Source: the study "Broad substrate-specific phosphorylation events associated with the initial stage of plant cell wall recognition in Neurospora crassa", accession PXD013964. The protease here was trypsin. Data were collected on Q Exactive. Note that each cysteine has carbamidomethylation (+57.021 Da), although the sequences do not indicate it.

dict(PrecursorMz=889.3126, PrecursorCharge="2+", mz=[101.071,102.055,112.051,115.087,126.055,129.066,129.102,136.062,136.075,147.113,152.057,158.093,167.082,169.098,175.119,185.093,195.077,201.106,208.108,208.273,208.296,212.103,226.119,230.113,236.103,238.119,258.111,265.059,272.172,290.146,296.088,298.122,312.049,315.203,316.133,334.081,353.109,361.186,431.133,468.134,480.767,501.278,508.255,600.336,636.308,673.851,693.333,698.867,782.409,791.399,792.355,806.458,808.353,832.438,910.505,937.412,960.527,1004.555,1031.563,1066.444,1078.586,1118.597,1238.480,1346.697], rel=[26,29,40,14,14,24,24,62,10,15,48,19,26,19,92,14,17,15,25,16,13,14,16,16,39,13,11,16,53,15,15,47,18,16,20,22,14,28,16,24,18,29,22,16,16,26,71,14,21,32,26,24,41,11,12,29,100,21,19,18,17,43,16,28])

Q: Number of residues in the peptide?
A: 17 residues long.

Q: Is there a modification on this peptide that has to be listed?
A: Yes, report phosphorylation on S4.

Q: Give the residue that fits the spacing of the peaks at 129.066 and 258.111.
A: The match is glutamate (E): gap 129.045, residue mass 129.043.

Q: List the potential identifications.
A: GAES[Phospho]DGDEEDGGAFADR
P(correct): 0.99
Next best: none

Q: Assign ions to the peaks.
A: {"y1": 175.12, "y7": 693.33, "y8": 808.35, "immonium E": 102.06, "y9": 937.41, "y3": 361.19, "a2": 101.07, "b2": 129.07, "y4": 508.26, "y1-NH3": 158.09, "y10": 1066.44, "a3": 230.11, "y6": 636.31, "y12": 1238.48, "y2": 290.15, "b3": 258.11}

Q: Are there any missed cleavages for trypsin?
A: It has none.

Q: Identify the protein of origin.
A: Nitrogen catabolic enzyme regulatory protein (nit-2, P19212), residues 565 to 581.